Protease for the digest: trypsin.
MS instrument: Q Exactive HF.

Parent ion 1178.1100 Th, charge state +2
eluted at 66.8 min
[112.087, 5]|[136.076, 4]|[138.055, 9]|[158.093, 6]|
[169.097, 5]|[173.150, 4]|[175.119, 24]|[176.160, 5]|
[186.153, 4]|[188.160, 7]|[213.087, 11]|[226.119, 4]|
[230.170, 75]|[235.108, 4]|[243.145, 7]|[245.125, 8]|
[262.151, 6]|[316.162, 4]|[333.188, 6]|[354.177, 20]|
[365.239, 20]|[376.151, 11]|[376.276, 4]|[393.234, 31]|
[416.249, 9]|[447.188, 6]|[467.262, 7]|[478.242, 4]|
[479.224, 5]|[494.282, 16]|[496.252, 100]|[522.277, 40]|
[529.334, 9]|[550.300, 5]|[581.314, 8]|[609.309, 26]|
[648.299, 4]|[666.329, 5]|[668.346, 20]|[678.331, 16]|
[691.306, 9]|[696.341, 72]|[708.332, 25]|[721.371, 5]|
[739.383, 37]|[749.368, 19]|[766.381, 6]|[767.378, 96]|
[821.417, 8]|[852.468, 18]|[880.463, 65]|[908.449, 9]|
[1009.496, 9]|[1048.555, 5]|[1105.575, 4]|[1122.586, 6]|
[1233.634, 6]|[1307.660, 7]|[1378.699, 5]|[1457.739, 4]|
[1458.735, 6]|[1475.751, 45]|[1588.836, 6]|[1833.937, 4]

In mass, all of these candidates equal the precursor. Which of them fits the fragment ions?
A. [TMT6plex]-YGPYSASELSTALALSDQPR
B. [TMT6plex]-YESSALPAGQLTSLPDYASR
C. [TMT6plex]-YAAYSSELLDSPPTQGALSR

Answer B: [TMT6plex]-YESSALPAGQLTSLPDYASR. How many b and y ions match? 2 for A, 23 for B and 3 for C.

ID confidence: near certain
Interpreted peaks:
112.087  imm R-NH3
136.076  imm Y
158.093  y1-NH3
169.097  internal-PA
175.119  y1
213.087  internal-PD
226.119  internal-PAG
230.170  cleaved tag
235.108  internal-YA
245.125  y2-NH3
262.151  y2
316.162  y3-NH3
333.188  y3
354.177  internal-PAGQ
365.239  a1
376.151  internal-PDY
393.234  b1
447.188  internal-PDYA
467.262  internal-PAGQL
478.242  y4-H2O
479.224  y4-NH3
494.282  a2
496.252  y4
522.277  b2
581.314  a3
609.309  b3
668.346  a4
678.331  b4-H2O
691.306  y6-NH3
696.341  b4
708.332  y6
739.383  a5
749.368  b5-H2O
767.378  b5
821.417  y7
852.468  a6
880.463  b6
908.449  y8
1009.496  y9
1048.555  b8
1105.575  b9
1122.586  y10
1233.634  b10
1307.660  y12
1378.699  y13
1457.739  y14-H2O
1458.735  y14-NH3
1475.751  y14
1588.836  y15
1833.937  y18